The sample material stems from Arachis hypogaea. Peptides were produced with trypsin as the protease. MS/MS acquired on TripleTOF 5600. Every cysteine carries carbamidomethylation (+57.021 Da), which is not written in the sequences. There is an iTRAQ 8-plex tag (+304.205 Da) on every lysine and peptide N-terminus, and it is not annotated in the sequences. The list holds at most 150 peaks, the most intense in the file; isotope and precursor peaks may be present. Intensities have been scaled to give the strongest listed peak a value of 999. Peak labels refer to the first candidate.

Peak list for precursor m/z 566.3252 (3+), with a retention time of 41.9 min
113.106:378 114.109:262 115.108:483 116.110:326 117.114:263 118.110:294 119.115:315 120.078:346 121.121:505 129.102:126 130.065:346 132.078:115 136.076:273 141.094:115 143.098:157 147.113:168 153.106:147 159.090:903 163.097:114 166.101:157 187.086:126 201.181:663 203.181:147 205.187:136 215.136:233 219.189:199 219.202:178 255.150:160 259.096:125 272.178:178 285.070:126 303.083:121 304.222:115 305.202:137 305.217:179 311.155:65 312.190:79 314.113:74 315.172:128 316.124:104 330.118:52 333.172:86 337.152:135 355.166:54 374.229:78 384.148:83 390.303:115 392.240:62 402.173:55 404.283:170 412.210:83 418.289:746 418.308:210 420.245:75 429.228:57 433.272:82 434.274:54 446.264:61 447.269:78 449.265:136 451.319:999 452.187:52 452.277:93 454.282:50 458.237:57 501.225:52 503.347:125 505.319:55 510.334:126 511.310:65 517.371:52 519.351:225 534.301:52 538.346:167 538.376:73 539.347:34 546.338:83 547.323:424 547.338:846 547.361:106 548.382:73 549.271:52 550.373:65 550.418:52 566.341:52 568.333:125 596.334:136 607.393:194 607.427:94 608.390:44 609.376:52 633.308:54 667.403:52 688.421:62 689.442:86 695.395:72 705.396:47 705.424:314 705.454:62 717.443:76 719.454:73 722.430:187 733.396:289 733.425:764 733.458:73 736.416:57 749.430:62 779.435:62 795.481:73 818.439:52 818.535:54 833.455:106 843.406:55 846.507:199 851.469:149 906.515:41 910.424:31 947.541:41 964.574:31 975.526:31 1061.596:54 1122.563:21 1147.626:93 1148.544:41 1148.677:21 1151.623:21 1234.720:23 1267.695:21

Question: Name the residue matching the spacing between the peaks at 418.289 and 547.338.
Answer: A difference of 129.049 is observed; it matches glutamate (E), residue mass 129.043.

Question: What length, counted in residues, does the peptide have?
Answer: 9 amino acid residues.

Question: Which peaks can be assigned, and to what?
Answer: 451.319 [y1 +K]; 722.430 [y4 +DGV]; 851.469 [y5 +E]; 964.574 [y6 +L]; 418.289 [b1 +L]; 547.338 [b2 +E]; 733.425 [b3 +W]; 846.507 [b4 +L]; 975.526 [b5 +E]; 705.396 [y4-NH3]; 833.455 [y5-H2O]; 947.541 [y6-NH3]; 390.303 [a1]; 519.351 [a2]; 705.424 [a3]; 159.090 [immonium W]; 113.106 [reporter]; 114.109 [reporter]; 115.108 [reporter]; 116.110 [reporter]; 117.114 [reporter]; 118.110 [reporter]; 119.115 [reporter]; 121.121 [reporter]

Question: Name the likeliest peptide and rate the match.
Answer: LEWLEDGVK (95%)